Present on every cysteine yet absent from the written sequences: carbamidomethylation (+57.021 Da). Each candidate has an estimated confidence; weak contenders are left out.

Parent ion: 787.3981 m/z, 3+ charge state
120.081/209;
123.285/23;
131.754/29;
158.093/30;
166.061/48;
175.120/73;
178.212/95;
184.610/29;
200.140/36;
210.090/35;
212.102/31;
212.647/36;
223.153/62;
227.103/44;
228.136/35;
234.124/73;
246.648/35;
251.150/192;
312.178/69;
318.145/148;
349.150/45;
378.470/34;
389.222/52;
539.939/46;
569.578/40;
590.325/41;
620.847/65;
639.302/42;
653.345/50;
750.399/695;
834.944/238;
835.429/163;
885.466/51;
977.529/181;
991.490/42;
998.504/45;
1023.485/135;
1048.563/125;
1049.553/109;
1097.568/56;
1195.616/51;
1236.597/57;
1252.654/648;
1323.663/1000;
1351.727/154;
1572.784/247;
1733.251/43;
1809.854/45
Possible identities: {"FSNLETPGYVGFANLPNQVHR": 0.99}
Modified residues: none
Chemical formula: C107H158N30O31
Precursor error: +0.7 ppm
Explained intensity: 49%
Backbone bonds with an ion: 12 of 20
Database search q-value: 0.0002
Residues whose order the peaks leave open: F1-N3, L4-E5, P7-Y9, N14-L15, N17-V19
Interpreted peaks: 175.120: y1, 312.178: y2, 653.345: y5, 750.399: y6, 977.529: y8, 1048.563: y9, 1195.616: y10, 1252.654: y11, 1351.727: y12, 834.944: y15^2, 885.466: y16^2, 349.150: b3, 158.093: y1-NH3, 200.140: internal NL-CO, 212.102: internal PN, 228.136: internal NL, 318.145: internal PGY, 120.081: immonium F

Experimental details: Organisms in this study: Spodoptera frugiperda and Trichoplusia ni. Recorded for this sample: strain: High Five; material: cells; extract: tryptic peptides, high pH reversed-phase prefractionated; method: MaxQuant Andromeda peak list, HCD FTMS. Protein digestion was performed with trypsin. Note that fragments of known charge are reported as if singly charged.